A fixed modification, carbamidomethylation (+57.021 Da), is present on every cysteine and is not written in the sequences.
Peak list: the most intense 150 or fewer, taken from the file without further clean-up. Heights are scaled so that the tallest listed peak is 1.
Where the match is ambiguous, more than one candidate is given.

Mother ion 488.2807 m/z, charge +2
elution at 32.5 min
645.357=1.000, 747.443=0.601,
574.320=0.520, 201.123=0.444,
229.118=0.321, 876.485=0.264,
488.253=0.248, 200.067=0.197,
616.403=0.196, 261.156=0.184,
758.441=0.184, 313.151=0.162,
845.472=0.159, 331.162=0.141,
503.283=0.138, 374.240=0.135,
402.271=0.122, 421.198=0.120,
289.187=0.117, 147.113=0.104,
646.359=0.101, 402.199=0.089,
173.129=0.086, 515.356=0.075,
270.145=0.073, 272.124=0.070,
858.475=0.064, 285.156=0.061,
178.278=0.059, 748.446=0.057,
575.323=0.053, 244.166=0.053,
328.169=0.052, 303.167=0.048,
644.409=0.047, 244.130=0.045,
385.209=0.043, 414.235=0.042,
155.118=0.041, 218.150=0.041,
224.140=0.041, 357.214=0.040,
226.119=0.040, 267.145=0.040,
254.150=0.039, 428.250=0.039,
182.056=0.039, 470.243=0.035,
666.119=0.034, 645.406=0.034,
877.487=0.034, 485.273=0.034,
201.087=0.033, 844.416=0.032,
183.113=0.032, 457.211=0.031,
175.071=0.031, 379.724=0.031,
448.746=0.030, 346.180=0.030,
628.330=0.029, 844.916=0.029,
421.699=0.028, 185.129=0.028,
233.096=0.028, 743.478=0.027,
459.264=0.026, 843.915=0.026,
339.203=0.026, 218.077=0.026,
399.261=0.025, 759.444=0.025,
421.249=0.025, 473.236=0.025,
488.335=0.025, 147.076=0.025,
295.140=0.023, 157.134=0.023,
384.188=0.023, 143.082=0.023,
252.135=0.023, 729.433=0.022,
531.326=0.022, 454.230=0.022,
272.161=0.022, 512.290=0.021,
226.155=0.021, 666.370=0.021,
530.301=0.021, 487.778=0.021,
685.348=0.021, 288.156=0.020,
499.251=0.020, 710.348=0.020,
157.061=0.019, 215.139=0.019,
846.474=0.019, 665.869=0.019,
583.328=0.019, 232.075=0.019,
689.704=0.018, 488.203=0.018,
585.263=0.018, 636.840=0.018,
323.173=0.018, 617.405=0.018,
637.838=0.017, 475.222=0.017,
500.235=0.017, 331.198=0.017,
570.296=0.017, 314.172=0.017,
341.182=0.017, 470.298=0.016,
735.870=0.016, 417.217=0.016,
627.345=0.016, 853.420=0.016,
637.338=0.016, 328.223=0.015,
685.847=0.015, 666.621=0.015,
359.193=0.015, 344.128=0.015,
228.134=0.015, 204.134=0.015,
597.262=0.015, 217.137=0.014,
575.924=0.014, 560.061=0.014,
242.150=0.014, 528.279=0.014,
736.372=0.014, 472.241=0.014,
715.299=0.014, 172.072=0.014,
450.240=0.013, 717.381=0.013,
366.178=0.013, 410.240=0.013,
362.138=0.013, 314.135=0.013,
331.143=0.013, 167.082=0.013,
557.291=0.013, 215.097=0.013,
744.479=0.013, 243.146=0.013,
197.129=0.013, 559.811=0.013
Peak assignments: 147.113 y1 +K, 218.150 y2 +A, 289.187 y3 +A, 402.271 y4 +I, 515.356 y5 +I, 616.403 y6 +T, 747.443 y7 +M, 876.485 y8 +E, 229.118 b2 +VE, 272.161 y3-NH3, 729.433 y7-H2O, 858.475 y8-H2O, 201.123 a2, 328.169 int. MTI-H2O, 328.223 int. TII, 344.128 int. EMT-H2O, 346.180 int. MTI, 362.138 int. EMT, 399.261 int. TIIA, 459.264 int. MTII, 475.222 int. EMTI, 617.405 y6 isotope, 748.446 y7 isotope, 877.487 y8 isotope
Candidate peptides: {"VEMTIIAAK": "99%"}
Molecular formula: C43H78N10O13S; Mass error: -0.2 ppm; Bonds covered: 8 of 8

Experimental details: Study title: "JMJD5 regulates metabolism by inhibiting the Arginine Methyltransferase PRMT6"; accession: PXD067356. Species listed for the study: Homo sapiens and Mus musculus. Recorded for this sample: genotype: JMJD5 wild type. Proteolysis was carried out with trypsin. Peptides were fragmented with HCD and the spectra were recorded on Orbitrap Fusion Lumos.